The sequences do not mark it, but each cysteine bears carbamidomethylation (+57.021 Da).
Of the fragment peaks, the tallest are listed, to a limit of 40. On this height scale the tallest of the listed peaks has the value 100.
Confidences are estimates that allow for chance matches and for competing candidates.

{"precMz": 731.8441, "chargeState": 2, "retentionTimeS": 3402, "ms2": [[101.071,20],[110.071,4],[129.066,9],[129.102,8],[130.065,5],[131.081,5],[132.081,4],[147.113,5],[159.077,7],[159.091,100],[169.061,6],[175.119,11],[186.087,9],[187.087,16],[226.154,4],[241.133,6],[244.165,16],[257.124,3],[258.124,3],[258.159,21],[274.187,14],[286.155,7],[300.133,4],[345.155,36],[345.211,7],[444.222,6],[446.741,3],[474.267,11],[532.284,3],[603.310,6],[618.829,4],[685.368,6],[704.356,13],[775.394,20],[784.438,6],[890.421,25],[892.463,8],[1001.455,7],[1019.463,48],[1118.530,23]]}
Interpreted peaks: 131.081 a2, 159.077 b2, 159.091 imm W, 175.119 y1, 258.124 internal AW, 258.159 internal WV-CO, 274.187 y2, 286.155 internal WV, 345.155 b3, 444.222 b4, 474.267 y4, 603.310 y5, 704.356 y6, 775.394 y7, 890.421 y8, 1001.455 y9-H2O, 1019.463 y9, 1118.530 y10
Interpretation: SAWVEDATEAEVR [99%]
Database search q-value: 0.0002 | Residues the ladder does not order: S1-A2, A10-E11

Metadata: Digestion enzyme: trypsin. Instrument and fragmentation method: Q Exactive HF, HCD.